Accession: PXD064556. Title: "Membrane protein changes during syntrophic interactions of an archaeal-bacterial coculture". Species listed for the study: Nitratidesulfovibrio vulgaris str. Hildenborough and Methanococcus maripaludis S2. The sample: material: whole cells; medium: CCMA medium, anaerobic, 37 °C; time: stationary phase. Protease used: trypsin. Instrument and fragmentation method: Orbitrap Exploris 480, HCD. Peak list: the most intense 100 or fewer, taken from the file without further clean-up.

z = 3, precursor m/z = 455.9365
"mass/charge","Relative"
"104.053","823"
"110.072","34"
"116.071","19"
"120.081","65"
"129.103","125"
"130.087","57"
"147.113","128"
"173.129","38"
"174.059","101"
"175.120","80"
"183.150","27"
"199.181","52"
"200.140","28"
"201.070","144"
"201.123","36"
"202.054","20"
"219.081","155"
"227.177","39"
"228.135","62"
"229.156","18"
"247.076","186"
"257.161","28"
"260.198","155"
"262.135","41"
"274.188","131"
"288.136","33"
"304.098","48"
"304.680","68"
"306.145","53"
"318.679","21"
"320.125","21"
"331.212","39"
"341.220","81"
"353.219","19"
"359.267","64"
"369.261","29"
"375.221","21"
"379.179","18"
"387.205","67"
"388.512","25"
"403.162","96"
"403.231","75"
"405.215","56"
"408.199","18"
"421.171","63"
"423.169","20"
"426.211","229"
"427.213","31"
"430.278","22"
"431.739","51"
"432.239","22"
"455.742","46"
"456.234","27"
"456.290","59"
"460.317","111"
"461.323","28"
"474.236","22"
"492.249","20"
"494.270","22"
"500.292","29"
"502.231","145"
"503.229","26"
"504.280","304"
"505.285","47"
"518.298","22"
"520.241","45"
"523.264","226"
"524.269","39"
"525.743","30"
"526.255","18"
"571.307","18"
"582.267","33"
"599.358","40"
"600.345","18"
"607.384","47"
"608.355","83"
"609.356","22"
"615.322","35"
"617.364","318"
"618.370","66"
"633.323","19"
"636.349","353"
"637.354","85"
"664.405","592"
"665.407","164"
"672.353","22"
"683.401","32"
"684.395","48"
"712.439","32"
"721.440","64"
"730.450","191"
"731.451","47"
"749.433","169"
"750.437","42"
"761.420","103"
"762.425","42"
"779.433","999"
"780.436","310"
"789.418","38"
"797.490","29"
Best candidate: GRPDPLLLTEVR 99%
Elemental formula: C60H104N18O18 | Error: +7.4 ppm | Explained intensity: 31% | Bond coverage: 8 of 11 | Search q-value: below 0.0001 | From protein: Oxidoreductase, FAD/iron-sulfur cluster-binding domain protein (DVU_3071, Q726N5) | Residues: 773-784 | Species: Nitratidesulfovibrio vulgaris | Precursor neutral mass: 1364.788 Da | Order taken from the database: G1-D4
Ion assignments: y1 = 175.120; y2 = 274.188; y3 = 403.231; y4 = 504.280; y5 = 617.364; y6 = 730.450; b4 = 426.211; b5 = 523.264; b5^2 = 262.135; b6 = 636.349; b6^2 = 318.679; b7 = 749.433; b7^2 = 375.221; y2-NH3 = 257.161; y5-H2O = 599.358; y6-H2O = 712.439; b4-H2O = 408.199; a6 = 608.355; a7 = 721.440; parent^2 = 683.401; b4 13C = 427.213; y4 13C = 505.285; b5 13C = 524.269; a6 13C = 609.356; y5 13C = 618.370; b6 13C = 637.354; y6 13C = 731.451; b7 13C = 750.437
Probable second peptide in the scan: MDGFTVLK [z=2] - y1 = 147.113; b2 = 247.076; y2 = 260.198; b3 = 304.098; y3 = 359.267; y4 = 460.317; y5 = 607.384; y6 = 664.405; y7 = 779.433